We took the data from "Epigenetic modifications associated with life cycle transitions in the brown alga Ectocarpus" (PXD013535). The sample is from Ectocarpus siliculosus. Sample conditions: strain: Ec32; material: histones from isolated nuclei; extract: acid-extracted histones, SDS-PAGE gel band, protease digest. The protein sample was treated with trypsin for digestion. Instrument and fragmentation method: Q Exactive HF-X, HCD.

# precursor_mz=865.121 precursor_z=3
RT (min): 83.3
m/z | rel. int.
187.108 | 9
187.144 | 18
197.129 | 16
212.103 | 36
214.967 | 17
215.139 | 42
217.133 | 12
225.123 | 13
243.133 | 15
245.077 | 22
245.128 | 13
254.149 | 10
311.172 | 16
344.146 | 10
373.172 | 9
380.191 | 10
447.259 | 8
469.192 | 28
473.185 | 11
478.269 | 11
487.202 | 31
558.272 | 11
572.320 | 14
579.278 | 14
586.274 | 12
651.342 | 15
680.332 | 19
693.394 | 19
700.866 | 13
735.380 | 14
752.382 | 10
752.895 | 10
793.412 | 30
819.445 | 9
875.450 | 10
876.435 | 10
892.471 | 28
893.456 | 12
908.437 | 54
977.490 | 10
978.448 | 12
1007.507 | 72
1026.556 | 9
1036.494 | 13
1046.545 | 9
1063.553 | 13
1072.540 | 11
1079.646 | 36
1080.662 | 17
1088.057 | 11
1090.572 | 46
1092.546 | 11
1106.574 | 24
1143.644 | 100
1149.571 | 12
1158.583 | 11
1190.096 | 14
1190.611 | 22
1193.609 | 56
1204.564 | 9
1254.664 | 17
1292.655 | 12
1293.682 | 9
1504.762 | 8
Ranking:
- LTGM[Oxidation]AFRVPTPNVSVVDLTCTLDK | 99%
Mods: oxidation on M4 | Intensity explained: 49% | Backbone bonds with an ion: 12 of 23 | Organism: Ectocarpus siliculosus | Observed mass: 2592.341 Da | Stretches of unproven order: L1-T2, G3-M4, A5-R7, P9-T10, P11-N12, D17-L18, C20-K24
Peak assignments:
y5	579.28
y6	680.33
y8	908.44
y9	1007.51
y10	1106.57
y11	1193.61
y12	1292.66
y14^2+	752.38
y20^2+	1088.06
y22^2+	1190.10
b2	215.14
b7	793.41
b8	892.47
b10	1090.57
b12^2+	651.34
b13^2+	700.87
b2-H2O	197.13
b3-H2O	254.15
b8-NH3	875.45
b10-H2O	1072.54
b14-H2O^2+	735.38
a2	187.14
internal-VS	187.11
internal-PN	212.10
internal-PNV	311.17